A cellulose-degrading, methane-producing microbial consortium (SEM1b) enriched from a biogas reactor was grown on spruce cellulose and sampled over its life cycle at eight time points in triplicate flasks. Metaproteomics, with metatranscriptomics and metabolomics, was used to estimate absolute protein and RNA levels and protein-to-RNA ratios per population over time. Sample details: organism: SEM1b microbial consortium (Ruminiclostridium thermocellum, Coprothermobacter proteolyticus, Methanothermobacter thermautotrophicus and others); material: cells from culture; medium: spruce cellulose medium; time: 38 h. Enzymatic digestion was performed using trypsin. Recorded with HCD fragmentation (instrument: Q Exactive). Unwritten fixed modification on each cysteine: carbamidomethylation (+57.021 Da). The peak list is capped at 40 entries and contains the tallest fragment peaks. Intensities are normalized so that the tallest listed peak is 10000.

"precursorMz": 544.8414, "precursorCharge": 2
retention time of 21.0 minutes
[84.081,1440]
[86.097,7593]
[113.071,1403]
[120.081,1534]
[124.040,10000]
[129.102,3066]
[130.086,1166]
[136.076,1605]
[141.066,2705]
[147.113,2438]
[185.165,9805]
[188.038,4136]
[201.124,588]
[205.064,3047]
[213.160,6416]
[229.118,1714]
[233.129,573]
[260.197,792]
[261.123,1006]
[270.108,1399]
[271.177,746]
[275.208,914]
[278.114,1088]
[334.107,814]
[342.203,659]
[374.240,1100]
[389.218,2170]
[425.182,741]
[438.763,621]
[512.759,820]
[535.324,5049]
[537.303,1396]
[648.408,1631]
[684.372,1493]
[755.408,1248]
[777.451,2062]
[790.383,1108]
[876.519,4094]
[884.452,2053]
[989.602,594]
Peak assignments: 147.113: y1 +K, 275.208: y2 +K, 535.324: y4 +PY, 648.408: y5 +I, 777.451: y6 +E, 876.519: y7 +V, 438.763: y7²⁺, 989.602: y8 +L, 213.160: b2 +VL, 129.102: y1-H2O, 130.086: y1-NH3, 185.165: a2, 201.124: internal-VE-CO, 229.118: internal-VE, 233.129: internal-PY-CO, 261.123: internal-PY, 342.203: internal-LVE, 389.218: internal-PYK, 84.081: imm(K-NH3), 86.097: imm(L/I), 136.076: imm(Y)
Peptide: VLVEIPYKK (prob. 0.99)
Modified residues: none | Formula: C53H89N11O13 | Calculated monoisotopic mass: 1087.6641 Da | Error: +3.8 ppm | Intensity explained: 59% | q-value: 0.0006 | Source protein: Protein translocase subunit SecD (secD, A3DDV9) | Position in protein: 100-108 | Taxon: Acetivibrio thermocellus | Precursor neutral mass: 1087.668 Da | Order taken from the database: P6-Y7